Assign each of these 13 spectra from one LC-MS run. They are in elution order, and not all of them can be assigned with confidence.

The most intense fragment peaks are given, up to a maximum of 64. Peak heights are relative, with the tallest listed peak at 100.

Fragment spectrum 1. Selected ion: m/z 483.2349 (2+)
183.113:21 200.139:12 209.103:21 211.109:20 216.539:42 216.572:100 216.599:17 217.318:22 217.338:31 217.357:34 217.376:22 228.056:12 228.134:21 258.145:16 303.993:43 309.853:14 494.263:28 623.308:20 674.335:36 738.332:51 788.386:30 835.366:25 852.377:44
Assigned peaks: y4 (494.263), y5 (623.308), y6 (738.332), y7 (852.377), b2 (228.134), y6-CH4SO (674.335), b2-NH3 (211.109), a2 (200.139)
Top hit: LNDESM(+15.99)LK
Reliability: 0.90
Lower-ranked matches: none in contention
Mods: oxidation on M6
Molecular formula: C39H68N10O16S
Intensity explained: 34%
Bond coverage: 4 of 7
Protein match: Retinal guanylyl cyclase 1 isoform X1 (gucy2d, A0AC58JH69)
Position in protein: 565-572
Neutral mass: 964.455 Da
Residues the ladder does not order: S5-K8

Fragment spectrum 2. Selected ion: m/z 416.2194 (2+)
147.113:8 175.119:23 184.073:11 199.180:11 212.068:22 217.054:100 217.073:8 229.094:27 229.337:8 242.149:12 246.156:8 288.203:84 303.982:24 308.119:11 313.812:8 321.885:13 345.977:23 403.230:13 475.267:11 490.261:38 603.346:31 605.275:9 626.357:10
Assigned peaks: y1 (175.119), y2 (288.203), y3 (403.230), y4 (490.261), y5 (603.346), b2 (229.094), b2-NH3 (212.068)
Top hit: NNISDIR
Reliability: 0.95
Lower-ranked matches: none in contention
Mods: none
Molecular formula: C33H58N12O13
Intensity explained: 46%
Bond coverage: 5 of 6
Protein match: Immunity-related GTPase family, q2 (irgq2, Q1LY91)
Position in protein: 21-27
Neutral mass: 830.424 Da
Residues the ladder does not order: none

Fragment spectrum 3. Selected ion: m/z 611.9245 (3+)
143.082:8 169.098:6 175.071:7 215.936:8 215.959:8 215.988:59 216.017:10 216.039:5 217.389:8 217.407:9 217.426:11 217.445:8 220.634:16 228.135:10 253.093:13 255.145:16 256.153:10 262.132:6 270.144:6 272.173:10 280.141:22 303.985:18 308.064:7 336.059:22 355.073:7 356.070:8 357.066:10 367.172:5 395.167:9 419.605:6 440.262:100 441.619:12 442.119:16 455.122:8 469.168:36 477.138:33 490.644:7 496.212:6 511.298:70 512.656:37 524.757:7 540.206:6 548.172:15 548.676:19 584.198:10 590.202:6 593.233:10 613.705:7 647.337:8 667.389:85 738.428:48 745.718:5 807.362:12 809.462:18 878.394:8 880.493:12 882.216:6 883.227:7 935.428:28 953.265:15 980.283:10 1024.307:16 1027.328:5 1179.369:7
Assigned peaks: no assignments
Top hit: unidentified
Neutral mass: 1832.752 Da

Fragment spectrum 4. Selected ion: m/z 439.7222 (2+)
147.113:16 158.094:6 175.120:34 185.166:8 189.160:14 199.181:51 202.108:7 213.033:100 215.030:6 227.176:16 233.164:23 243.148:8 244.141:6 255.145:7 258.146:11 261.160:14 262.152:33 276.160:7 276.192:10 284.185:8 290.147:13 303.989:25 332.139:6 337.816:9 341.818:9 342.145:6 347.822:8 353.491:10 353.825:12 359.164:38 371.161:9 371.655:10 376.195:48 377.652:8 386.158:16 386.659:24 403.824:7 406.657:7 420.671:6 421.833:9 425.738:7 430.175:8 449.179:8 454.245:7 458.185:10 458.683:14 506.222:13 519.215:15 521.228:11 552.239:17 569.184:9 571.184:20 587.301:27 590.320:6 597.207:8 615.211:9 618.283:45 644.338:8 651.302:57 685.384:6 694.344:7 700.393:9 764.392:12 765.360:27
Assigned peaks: y1 (175.120), y2 (290.147), y4 (519.215), y5 (618.283), y6 (765.360), b2 (261.160), y1-NH3 (158.094), b2-H2O (243.148), a2 (233.164)
Top hit: IFVNDDR
Reliability: 0.75
Lower-ranked matches: none in contention
Neutral mass: 877.430 Da

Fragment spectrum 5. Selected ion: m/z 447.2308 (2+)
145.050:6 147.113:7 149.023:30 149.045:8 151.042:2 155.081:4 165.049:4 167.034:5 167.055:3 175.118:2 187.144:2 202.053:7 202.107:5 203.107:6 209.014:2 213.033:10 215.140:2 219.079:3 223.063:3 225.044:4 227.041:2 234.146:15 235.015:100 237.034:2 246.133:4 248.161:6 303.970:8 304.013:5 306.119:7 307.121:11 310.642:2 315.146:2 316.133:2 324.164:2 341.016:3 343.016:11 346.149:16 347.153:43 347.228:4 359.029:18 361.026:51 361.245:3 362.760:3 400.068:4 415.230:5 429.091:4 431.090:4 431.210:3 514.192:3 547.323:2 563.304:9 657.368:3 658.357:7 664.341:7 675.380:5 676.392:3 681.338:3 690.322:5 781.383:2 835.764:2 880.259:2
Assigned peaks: y1 (147.113), y2 (248.161), y3 (361.245), y4 (547.323), y5 (675.380), b2 (219.079), y5-H2O (657.368), y5-NH3 (658.357), b2-CH4SO (155.081), parent-CH4SO^2 (415.230)
Top hit: AM(+15.99)QWITK
Reliability: 0.90
Lower-ranked matches: none in contention
Mods: oxidation on M2
Molecular formula: C40H64N10O11S
Intensity explained: 9%
Bond coverage: 5 of 6
Protein match: ATP-dependent 6-phosphofructokinase (pfkpa, A0AB32TIC1)
Position in protein: 737-743
Neutral mass: 892.447 Da
Residues the ladder does not order: A1-M2

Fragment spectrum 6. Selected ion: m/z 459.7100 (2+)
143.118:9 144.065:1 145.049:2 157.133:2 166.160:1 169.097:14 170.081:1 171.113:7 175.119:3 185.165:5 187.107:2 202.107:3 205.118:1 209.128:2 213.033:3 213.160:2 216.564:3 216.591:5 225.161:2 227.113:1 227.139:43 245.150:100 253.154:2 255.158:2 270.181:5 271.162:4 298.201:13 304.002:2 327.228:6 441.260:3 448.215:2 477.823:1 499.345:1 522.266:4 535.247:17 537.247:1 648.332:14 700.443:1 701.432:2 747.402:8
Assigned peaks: no assignments
Top hit: unassigned
Neutral mass: 917.405 Da

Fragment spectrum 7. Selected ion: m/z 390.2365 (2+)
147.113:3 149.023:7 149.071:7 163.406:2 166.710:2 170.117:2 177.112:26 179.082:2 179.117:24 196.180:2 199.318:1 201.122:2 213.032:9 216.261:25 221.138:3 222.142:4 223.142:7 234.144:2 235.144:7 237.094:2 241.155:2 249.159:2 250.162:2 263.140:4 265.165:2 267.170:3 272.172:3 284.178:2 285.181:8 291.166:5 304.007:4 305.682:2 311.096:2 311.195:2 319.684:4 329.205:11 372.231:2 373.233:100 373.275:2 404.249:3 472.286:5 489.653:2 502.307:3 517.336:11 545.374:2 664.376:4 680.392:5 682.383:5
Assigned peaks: y1 (147.113), y2 (234.144), y3 (291.166), y4 (404.249), y5 (517.336), y6 (680.392), b2 (263.140), y5-H2O^2 (250.162), a2 (235.144)
Top hit: VYLIGSK
Reliability: 0.85
Lower-ranked matches: none in contention
Mods: none
Molecular formula: C37H62N8O10
Intensity explained: 12%
Bond coverage: 6 of 6
Protein match: Glycerol-3-phosphate phosphatase (pgp, F1QGU0)
Position in protein: 107-113
Neutral mass: 778.458 Da
Residues the ladder does not order: none

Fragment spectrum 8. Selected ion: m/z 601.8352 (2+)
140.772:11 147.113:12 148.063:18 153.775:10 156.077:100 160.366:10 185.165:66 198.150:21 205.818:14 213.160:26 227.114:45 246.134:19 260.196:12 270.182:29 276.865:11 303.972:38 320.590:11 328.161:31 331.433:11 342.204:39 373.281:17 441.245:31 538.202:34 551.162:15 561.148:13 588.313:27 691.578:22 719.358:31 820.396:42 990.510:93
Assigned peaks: y1 (147.113), y7 (719.358), y10 (990.510), b2 (213.160), b3 (270.182), a2 (185.165)
Top hit: LVGLTGSAEEVK
Reliability: 0.90
Lower-ranked matches: none in contention
Mods: none
Molecular formula: C52H91N13O19
Intensity explained: 30%
Bond coverage: 4 of 11
Protein match: Protein SCO2 homolog, mitochondrial (sco2, Q5RH02)
Position in protein: 200-211
Neutral mass: 1201.656 Da
Residues the ladder does not order: L1-V2, L4-T5, G6-V11

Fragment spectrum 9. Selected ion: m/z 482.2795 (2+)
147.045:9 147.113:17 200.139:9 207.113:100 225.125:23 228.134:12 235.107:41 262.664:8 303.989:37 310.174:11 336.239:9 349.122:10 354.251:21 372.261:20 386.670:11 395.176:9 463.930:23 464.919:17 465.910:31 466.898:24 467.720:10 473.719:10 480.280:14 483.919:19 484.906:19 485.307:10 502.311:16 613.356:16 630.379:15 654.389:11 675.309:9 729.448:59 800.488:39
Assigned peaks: y1 (147.113), y5 (630.379), y6 (729.448), y7 (800.488), b2 (235.107), y5-NH3 (613.356), a2 (207.113), VQ-CO internal (200.139), VQ internal (228.134)
Top hit: YAVQEILK
Reliability: 0.85
Lower-ranked matches: none in contention
Mods: none
Molecular formula: C45H74N10O13
Intensity explained: 45%
Bond coverage: 4 of 7
Protein match: Ankyrin repeat domain 33ba (ankrd33ba, A0A8N7UVK1)
Position in protein: 358-365
Neutral mass: 962.544 Da
Residues the ladder does not order: Q4-L7

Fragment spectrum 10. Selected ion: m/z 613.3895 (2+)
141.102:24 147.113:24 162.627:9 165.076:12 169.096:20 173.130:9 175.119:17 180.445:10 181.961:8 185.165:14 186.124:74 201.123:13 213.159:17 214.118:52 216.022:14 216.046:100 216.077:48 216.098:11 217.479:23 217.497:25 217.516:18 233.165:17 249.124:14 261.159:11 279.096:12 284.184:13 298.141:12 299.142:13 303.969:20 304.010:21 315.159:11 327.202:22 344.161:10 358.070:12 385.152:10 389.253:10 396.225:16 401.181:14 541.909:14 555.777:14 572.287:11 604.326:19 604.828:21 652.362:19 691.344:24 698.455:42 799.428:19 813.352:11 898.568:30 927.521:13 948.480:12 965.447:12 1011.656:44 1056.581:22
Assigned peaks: no assignments
Top hit: unknown
Neutral mass: 1224.764 Da

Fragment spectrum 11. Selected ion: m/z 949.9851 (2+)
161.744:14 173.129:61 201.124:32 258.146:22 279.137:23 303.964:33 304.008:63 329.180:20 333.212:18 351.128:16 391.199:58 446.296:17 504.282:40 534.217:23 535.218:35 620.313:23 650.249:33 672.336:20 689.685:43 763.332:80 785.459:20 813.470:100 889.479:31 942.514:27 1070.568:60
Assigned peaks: no assignments
Top hit: unidentified
Neutral mass: 1897.956 Da

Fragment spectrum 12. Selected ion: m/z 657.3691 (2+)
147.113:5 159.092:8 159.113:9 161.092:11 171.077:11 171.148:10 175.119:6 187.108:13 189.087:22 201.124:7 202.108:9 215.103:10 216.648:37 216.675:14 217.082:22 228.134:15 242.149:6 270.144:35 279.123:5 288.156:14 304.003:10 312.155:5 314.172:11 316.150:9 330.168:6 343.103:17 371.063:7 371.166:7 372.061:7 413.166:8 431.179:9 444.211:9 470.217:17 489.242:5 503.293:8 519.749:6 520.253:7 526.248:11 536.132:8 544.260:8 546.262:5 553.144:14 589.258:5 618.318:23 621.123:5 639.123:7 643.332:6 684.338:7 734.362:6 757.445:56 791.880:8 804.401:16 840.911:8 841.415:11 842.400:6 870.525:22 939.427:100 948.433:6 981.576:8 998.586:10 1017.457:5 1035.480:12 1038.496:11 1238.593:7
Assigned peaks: y1 (147.113), y7 (757.445), y8 (870.525), y9 (998.586), b2 (217.082), b3 (316.150), b4 (444.211), a2 (189.087), a3 (288.156)
Top hit: TDVQLPVATELK
Reliability: 0.80
Lower-ranked matches: none in contention
Neutral mass: 1312.724 Da

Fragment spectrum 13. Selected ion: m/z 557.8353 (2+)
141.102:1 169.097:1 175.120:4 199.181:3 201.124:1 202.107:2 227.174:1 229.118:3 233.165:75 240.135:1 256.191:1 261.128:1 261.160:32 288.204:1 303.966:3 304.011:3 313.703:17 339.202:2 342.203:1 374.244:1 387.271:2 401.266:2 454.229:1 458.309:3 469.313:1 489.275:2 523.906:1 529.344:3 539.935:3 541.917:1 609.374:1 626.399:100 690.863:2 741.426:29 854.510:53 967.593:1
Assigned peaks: y1 (175.120), y2 (288.204), y3 (387.271), y8 (854.510), y9 (967.593), b2 (261.160), a2 (233.165), LD-CO internal (201.124), LD internal (229.118)
Top hit: FLAALDPVLR
Reliability: 0.60
Lower-ranked matches: none in contention
Neutral mass: 1113.656 Da

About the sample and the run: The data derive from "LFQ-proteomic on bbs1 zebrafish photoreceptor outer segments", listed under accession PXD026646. The sample was sourced from Danio rerio. Recorded for this sample: material: photoreceptor outer segments (retina); genotype: wild type sibling; time: adult, 5 months; extract: sucrose gradient enriched outer segments. The protease used was trypsin. The measurements used Q Exactive HF as the mass spectrometer and HCD for fragmentation.